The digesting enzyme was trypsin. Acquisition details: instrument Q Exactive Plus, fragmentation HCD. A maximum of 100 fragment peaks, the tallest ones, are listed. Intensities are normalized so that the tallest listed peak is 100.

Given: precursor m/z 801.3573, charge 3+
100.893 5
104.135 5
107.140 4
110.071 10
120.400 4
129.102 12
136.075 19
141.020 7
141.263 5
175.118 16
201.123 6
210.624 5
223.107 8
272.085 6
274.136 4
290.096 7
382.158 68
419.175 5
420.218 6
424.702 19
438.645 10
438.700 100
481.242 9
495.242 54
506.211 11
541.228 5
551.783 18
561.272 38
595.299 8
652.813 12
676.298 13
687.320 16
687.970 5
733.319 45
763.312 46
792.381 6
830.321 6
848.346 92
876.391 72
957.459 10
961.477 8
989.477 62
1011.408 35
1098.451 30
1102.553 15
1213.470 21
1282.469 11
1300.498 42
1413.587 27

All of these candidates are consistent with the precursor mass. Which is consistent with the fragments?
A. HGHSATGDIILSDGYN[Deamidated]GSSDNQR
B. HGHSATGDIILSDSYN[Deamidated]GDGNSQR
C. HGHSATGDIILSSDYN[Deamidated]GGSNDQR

B, that is, HGHSATGDIILSDSYN[Deamidated]GDGNSQR.

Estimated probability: 0.99
Labelled peaks:
y1: 175.118
y5: 561.272
y6: 676.298
y7: 733.319
y8: 848.346
y9: 1011.408
y9 2+: 506.211
y10: 1098.451
y11: 1213.470
y12: 1300.498
y13: 1413.587
b4: 419.175
b8: 763.312
b8 2+: 382.158
b9: 876.391
b9 2+: 438.700
b10: 989.477
b10 2+: 495.242
b11: 1102.553
b11 2+: 551.783
b12 2+: 595.299
b13 2+: 652.813
b14-H2O 2+: 687.320
a10: 961.477
internal-LS: 201.123
internal-SDS-H2O: 272.085
internal-SDS: 290.096
H immonium: 110.071
Y immonium: 136.075